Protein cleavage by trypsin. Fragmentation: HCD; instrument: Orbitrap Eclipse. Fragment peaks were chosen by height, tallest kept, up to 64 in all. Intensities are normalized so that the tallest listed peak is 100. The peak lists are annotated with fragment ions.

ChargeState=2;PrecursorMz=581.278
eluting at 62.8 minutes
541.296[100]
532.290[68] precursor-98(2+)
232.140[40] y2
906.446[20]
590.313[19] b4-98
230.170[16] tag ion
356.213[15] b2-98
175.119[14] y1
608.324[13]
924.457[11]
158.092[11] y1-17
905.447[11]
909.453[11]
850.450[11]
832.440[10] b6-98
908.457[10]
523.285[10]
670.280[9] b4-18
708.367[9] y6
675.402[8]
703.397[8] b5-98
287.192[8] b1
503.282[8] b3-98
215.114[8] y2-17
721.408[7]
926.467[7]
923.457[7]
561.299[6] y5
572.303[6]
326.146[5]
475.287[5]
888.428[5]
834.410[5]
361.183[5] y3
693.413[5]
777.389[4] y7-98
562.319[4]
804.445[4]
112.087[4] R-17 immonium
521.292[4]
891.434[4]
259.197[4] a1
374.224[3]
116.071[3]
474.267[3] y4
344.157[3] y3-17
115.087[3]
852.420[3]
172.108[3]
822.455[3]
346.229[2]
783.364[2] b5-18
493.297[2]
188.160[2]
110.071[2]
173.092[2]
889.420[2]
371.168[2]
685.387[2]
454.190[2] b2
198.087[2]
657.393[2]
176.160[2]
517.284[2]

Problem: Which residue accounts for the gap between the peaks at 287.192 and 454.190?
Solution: The interval measures 166.998 and matches serine (S) with phosphorylation, residue mass 166.998.

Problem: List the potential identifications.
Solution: (tmt)-GS(ph)FSIEGR [0.99]

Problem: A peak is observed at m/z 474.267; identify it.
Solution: The peak at m/z 474.267 belongs to y4, i.e. the last 4 residues (IEGR), charge 1+.

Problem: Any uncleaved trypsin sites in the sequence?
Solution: No, none.